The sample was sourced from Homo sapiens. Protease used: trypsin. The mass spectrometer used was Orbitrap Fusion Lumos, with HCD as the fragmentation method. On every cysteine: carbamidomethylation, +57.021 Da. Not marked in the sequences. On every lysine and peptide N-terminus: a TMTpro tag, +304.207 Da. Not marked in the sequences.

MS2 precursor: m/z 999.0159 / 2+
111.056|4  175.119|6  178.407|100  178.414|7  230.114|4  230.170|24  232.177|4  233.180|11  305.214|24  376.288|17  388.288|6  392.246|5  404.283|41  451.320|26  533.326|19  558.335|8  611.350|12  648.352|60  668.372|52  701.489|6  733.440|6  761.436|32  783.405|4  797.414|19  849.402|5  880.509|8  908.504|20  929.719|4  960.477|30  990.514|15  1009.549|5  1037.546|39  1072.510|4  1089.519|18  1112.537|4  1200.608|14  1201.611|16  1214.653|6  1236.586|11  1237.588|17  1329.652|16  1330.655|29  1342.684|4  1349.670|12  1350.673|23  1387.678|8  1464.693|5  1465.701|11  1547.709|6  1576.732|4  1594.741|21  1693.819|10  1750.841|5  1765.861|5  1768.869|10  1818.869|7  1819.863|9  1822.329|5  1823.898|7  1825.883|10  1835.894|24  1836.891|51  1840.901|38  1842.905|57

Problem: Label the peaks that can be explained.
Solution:
451.320: y1 +K
611.350: y2 +C
668.372: y3 +G
797.414: y4 +E
960.477: y5 +Y
1089.519: y6 +E
1236.586: y7 +F
1349.670: y8 +L
1464.693: y9 +D
404.283: b1 +V
533.326: b2 +E
648.352: b3 +D
761.436: b4 +L
908.504: b5 +F
1037.546: b6 +E
1200.608: b7 +Y
1329.652: b8 +E
376.288: a1
733.440: a4
880.509: a5
1009.549: a6
305.214: whole tag
1201.611: b7 iso1

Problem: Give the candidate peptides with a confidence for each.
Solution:
- VEDLFEYEGCK: 99%

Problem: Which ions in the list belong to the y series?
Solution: y1, y2, y3, y4, y5, y6, y7, y8 and y9.